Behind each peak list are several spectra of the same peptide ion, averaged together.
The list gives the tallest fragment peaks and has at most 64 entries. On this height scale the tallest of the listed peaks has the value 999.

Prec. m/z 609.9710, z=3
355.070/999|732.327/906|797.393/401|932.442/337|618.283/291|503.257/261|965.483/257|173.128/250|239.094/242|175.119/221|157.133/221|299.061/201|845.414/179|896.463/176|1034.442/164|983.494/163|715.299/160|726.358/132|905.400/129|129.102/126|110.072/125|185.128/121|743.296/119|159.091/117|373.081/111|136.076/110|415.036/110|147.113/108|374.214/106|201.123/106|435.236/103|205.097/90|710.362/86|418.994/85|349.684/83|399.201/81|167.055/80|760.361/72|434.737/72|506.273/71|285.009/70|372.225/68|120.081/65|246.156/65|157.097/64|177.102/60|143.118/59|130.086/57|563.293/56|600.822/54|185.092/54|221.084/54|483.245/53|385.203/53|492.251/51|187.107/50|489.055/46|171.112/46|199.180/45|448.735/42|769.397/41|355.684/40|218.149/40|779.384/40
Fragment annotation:
175.12  y(1) +R
246.16  y(2) +A
374.21  y(3) +Q
503.26  y(4) +E
618.28  y(5) +D
732.33  y(6) +N
845.41  y(7) +I
932.44  y(8) +S
185.09  b(2) +SP
506.27  b(5) +IAH
563.29  b(6) +G
726.36  b(7) +Y
797.39  b(8) +A
399.20  b(8)^2+
896.46  b(9) +V
448.74  b(9)^2+
983.49  b(10) +S
492.25  b(10)^2+
715.30  y(6)-NH3
779.38  b(8)-H2O
965.48  b(10)-H2O
483.25  b(10)-H2O^2+
157.10  a(2)
769.40  a(8)
143.12  internal AV-CO
157.13  internal IA-CO
171.11  internal AV
173.13  internal SI-CO
185.13  internal IA
187.11  internal VS
201.12  internal SI
110.07  imm. H
136.08  imm. Y
Assignment: SPIAHGYAVSINDEQAR
Confidence in the match: near certain, 99%
PTMs: none
Elemental formula: C78H122N24O27
Explained intensity: 59%
Taxon: Escherichia coli

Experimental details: Sample organism: Escherichia coli. The peptide ions were fragmented by HCD.